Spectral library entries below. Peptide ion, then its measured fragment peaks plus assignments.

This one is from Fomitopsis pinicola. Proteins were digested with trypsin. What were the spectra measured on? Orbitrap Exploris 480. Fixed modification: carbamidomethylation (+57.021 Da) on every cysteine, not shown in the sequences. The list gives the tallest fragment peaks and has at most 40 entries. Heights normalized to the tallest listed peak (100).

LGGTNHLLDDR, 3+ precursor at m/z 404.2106
120.081	14	?
129.102	30	?
136.075	35	?
143.118	16	a2
147.113	15	?
157.134	40	?
158.092	10	y1-17
171.112	9	b2
173.127	15	?
175.119	62	y1
185.081	14	?
185.128	22	?
185.165	29	?
201.122	10	?
204.135	18	?
207.113	10	?
226.541	100	?
226.572	22	?
244.165	32	?
262.139	9	?
288.202	13	?
289.982	14	?
290.146	41	y2
290.897	12	?
309.915	12	?
310.979	9	?
326.905	11	?
327.929	11	?
328.914	14	?
385.848	8	?
439.845	19	?
475.271	14	?
492.251	9	y8^2
518.253	10	y4
549.769	14	?
593.294	14	?
625.363	23	?
631.341	18	y5
696.355	18	?
706.380	11	?
Probability: 0.99

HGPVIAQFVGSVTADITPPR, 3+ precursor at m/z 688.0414
120.081	39	Imm-F
129.102	17	?
136.076	23	?
147.113	14	?
159.113	10	?
159.318	9	?
172.107	10	?
175.120	14	y1
182.092	9	?
185.165	14	?
199.182	12	?
200.103	12	?
201.125	11	?
207.114	10	?
226.551	100	?
235.108	12	?
339.201	9	?
352.199	9	b7^2
369.226	28	y3
391.208	8	b4
458.273	12	?
470.271	9	y4
504.293	12	b5
513.813	9	?
607.380	10	?
680.378	17	y13^2
698.391	13	y6
703.393	25	b7
719.303	8	?
769.415	11	y7
793.480	10	?
850.454	24	b8
870.468	32	y8
880.497	13	?
918.528	10	?
994.549	11	?
1021.547	10	?
1026.608	16	?
1113.587	20	y11
1150.578	11	?
Probability: 0.99